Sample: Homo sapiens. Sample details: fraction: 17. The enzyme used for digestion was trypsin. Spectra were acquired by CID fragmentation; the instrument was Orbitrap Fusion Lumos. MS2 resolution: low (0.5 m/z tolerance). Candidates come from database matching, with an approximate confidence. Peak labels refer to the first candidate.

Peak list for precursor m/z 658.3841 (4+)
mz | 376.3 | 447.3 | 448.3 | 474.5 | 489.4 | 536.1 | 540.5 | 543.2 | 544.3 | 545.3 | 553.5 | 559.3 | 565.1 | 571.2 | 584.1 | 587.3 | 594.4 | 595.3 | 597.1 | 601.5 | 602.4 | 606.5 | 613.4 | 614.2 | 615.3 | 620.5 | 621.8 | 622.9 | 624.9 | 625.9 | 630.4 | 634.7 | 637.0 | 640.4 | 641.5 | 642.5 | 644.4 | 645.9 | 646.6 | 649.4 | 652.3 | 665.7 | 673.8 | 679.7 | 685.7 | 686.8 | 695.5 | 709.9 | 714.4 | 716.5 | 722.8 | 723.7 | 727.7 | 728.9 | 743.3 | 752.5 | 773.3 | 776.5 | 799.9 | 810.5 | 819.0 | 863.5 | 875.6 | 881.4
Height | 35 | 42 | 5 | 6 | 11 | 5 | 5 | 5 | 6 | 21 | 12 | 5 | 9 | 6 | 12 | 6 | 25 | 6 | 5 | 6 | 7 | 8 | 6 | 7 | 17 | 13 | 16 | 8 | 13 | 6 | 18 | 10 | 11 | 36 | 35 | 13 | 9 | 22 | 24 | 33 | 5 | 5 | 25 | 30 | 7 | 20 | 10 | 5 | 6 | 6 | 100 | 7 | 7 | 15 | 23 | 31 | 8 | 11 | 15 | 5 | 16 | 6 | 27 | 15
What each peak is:
376.3	y1 +K[TMT6plex]
447.3	y2 +A
594.4	y3 +F
695.5	y4 +T
606.5	b7^2+
819.0	b11^2+
875.6	b12^2+ +I
863.5	y5-H2O
881.4	y5 or y13^2+
448.3	y2 isotope
595.3	y3 isotope
Assignment: [TMT6plex]-K[TMT6plex]VSPPLMAPPC[Carbamidomethyl]IWTFAK[TMT6plex] (confidence 99%)
Molecular formula: C116[13C]12H203N24[15N]3O27S2
Calculated mass: 2629.5097 Da
Error: -0.9 ppm
Intensity explained: 21%
Cleavages seen: 7 of 16
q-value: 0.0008
Protein: Protein TMED8 (TMED8, Q6PL24)
Location: 151-167